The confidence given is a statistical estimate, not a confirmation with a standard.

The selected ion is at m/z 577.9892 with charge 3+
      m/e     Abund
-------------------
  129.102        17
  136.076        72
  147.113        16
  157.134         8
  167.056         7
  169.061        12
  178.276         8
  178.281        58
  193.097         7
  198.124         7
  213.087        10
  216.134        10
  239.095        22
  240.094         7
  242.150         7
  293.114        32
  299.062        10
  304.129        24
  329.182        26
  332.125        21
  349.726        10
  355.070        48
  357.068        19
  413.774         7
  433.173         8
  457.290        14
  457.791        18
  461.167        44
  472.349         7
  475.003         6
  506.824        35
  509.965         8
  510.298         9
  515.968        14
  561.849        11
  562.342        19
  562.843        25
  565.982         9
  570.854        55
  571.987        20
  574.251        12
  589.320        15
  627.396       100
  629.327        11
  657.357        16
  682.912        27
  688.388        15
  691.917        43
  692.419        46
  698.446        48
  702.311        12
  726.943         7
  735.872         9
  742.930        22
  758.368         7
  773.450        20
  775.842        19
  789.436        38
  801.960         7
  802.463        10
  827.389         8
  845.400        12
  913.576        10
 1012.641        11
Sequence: EGYELQVSKPEVIIK
Chance of being right: 99%
Other candidates: -
Mods: none
Theoretical neutral mass: 1730.9455 Da
Precursor mass error: +0.2 ppm
Cleavages seen: 11 of 14
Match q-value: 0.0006
Protein: Large ribosomal subunit assembly factor BipA (bipA, O07631)
Species: Bacillus subtilis
Measured neutral mass: 1730.946 Da
Order taken from the database: P10-E11, V12-I14
Ions assigned: 129.102 y1-18; 136.076 immonium Y; 147.113 y1; 169.061 b2-18; 198.124 internal SK-18; 216.134 internal SK; 242.150 internal LQ; 293.114 internal YE; 332.125 b3-18; 349.726 y6(2+); 413.774 y7(2+); 457.290 y8(2+); 461.167 b4-18; 472.349 y4; 506.824 y9(2+); 515.968 y13(3+); 561.849 y10-18(2+); 562.342 y10-17(2+); 562.843 y10-17(2+)+i; 570.854 y10(2+); 571.987 precursor-18(3+); 574.251 b5-18; 627.396 y11(2+); 682.912 y12-18(2+); 691.917 y12(2+); 692.419 y12(2+)+i; 698.446 y6; 702.311 b6-18; 773.450 y13(2+); 801.960 y14(2+); 802.463 y14(2+)+i; 913.576 y8; 1012.641 y9

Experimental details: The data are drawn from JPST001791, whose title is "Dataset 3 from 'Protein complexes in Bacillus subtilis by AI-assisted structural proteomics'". Sample origin: Bacillus subtilis subsp. subtilis str. 168. Experimental condition: strain: 168; material: cells, soluble proteome; treatment: in-cell crosslinking with DSSO; extract: crosslinked peptides enriched by cation exchange and size exclusion chromatography. Proteins were cut into peptides with trypsin. Instrument for these spectra: Orbitrap Fusion Lumos.